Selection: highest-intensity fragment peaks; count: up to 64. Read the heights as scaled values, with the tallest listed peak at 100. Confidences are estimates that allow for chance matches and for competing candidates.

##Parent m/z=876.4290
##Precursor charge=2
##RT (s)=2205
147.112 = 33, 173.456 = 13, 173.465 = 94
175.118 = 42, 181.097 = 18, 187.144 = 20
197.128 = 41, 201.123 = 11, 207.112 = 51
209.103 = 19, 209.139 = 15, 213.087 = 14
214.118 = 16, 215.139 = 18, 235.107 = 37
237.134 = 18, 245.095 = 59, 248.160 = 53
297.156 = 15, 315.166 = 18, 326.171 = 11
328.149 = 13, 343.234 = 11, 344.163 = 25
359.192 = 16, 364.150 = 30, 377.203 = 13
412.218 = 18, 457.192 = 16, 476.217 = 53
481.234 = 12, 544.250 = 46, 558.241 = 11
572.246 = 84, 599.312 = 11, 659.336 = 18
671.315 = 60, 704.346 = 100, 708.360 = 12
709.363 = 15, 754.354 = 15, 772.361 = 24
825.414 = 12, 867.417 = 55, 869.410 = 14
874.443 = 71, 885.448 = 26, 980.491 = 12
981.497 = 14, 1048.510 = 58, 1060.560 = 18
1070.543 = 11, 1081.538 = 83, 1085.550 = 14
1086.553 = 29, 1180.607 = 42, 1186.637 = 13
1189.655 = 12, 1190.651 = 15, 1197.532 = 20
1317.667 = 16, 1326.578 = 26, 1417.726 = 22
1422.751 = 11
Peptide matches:
1) SFEAHVTLYPTEETK | almost certain, 99%
Elemental formula: C79H118N18O27; Monoisotopic mass: 1750.8414 Da; Cleavages seen: 11 of 14; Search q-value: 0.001; Precursor neutral mass: 1750.843 Da
Peaks accounted for:
147.112: y(1) +K
248.160: y(2) +T
377.203: y(3) +E
704.346: y(6) +PTE
980.491: y(8) +LY
1081.538: y(9) +T
1180.607: y(10) +V
1317.667: y(11) +H
659.336: y(11)(2+)
235.107: b(2) +SF
364.150: b(3) +E
572.246: b(5) +AH
671.315: b(6) +V
772.361: b(7) +T
885.448: b(8) +L
1048.510: b(9) +Y
359.192: y(3)-H2O
754.354: b(7)-H2O
207.112: a(2)
544.250: a(5)
187.144: internal TL-CO
197.128: internal TL-H2O
201.123: internal VT
209.103: internal AH
209.139: internal HV-CO
215.139: internal TL
237.134: internal HV
328.149: internal PTE
457.192: internal PTEE
558.241: internal PTEET
981.497: y(8) 13C

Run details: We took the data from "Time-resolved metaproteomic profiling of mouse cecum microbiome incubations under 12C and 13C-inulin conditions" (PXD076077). Cleaved with trypsin. Spectra were recorded on Orbitrap Fusion using HCD fragmentation.